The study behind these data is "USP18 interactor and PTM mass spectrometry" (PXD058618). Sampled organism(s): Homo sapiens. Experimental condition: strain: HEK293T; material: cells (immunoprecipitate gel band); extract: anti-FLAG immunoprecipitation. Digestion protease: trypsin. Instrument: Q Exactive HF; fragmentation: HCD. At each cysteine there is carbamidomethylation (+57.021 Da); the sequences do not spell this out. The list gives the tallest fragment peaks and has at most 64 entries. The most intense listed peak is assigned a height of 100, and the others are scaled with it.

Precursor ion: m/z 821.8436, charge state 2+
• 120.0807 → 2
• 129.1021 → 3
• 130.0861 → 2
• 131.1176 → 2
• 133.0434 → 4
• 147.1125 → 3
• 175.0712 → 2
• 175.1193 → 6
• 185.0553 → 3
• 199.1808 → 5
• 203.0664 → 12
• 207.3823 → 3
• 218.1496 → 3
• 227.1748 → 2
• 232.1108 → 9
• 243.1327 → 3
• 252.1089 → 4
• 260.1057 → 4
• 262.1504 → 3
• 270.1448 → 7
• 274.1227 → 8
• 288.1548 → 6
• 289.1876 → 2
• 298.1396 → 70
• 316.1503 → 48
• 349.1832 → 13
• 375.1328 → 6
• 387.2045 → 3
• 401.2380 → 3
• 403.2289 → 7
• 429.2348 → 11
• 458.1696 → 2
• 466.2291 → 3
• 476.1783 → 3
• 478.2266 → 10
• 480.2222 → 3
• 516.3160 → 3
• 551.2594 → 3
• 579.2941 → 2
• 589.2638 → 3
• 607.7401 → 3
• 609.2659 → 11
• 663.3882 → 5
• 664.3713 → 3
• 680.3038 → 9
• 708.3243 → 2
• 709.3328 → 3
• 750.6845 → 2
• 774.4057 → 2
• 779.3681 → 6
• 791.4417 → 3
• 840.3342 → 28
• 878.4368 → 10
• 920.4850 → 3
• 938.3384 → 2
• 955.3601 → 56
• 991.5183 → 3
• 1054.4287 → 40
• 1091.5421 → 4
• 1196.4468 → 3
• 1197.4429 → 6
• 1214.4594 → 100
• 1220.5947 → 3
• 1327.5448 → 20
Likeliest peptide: DSLICVDCAMESSR
ID confidence: high
Other candidates: none found
Formula: C63H107N19O26S3
Precursor mass error: -4.3 ppm
Matched intensity: 83%
Bond coverage: 12 of 13
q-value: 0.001
Precursor neutral mass: 1641.673 Da
Order not fixed by the main ion series: D1-S2
Ion assignments: immonium C(cam) (133.0434), a2 (175.0712), y1 (175.1193), b2-H2O (185.0553), internal LI-CO (199.1808), b2 (203.0664), internal LI (227.1748), internal CV-CO (232.1108), internal CV (260.1057), y2 (262.1504), internal IC (274.1227), a3 (288.1548), b3-H2O (298.1396), b3 (316.1503), y3 (349.1832), internal CVD (375.1328), internal LIC (387.2045), a4 (401.2380), b4 (429.2348), y4 (478.2266), b5 (589.2638), y10^2 (607.7401), y5 (609.2659), y6 (680.3038), y7 (840.3342), y8-NH3 (938.3384), y8 (955.3601), y9 (1054.4287), y10-H2O (1196.4468), y10-NH3 (1197.4429), y10 (1214.4594), y11 (1327.5448)